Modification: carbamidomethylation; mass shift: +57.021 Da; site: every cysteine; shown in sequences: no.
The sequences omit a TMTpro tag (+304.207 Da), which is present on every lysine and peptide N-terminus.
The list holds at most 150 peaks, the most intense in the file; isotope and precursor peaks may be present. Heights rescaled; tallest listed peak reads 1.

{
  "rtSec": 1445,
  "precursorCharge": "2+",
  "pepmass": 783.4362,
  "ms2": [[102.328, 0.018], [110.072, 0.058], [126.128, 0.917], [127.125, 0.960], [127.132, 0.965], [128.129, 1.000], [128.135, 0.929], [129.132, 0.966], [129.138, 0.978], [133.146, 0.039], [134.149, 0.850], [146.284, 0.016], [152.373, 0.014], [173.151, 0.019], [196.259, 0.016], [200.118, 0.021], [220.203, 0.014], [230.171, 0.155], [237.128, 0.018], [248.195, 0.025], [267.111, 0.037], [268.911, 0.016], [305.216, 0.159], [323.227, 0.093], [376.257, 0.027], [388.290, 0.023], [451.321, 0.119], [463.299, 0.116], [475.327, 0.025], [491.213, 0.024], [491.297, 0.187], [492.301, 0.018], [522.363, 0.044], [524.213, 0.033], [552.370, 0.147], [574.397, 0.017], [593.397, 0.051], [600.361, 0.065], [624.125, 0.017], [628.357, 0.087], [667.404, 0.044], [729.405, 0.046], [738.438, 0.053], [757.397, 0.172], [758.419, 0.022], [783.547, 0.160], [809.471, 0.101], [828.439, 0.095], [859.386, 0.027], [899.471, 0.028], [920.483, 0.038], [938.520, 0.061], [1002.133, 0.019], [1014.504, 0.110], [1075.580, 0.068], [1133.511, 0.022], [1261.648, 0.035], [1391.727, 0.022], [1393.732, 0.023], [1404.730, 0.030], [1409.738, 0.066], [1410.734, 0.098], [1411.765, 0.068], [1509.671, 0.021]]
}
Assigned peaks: 451.321 [y1] | 552.370 [y2] | 667.404 [y3] | 738.438 [y4] | 809.471 [y5] | 938.520 [y6] | 1075.580 [y7] | 491.297 [b1] | 628.357 [b2] | 757.397 [b3] | 828.439 [b4] | 899.471 [b5] | 1014.504 [b6] | 463.299 [a1] | 600.361 [a2] | 729.405 [a3] | 267.111 [internal HE] | 110.072 [H immonium] | 305.216 [cleaved tag] | 126.128 [tag reporter] | 127.125 [tag reporter] | 127.132 [tag reporter] | 128.129 [tag reporter] | 128.135 [tag reporter] | 129.132 [tag reporter] | 129.138 [tag reporter] | 133.146 [tag reporter] | 134.149 [tag reporter] | 492.301 [b1 isotope]
Call: WHEAADTK
Assignment confidence: very high, 99%
Could also be: none close
Mods: only the fixed ones
Matched intensity: 88%
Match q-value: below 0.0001
Organism: Mus musculus

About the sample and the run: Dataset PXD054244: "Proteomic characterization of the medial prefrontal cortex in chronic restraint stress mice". The origin of the sample is Mus musculus. Sample conditions: material: medial prefrontal cortex. Cleavage enzyme: trypsin. The instrument used was Orbitrap Fusion Lumos.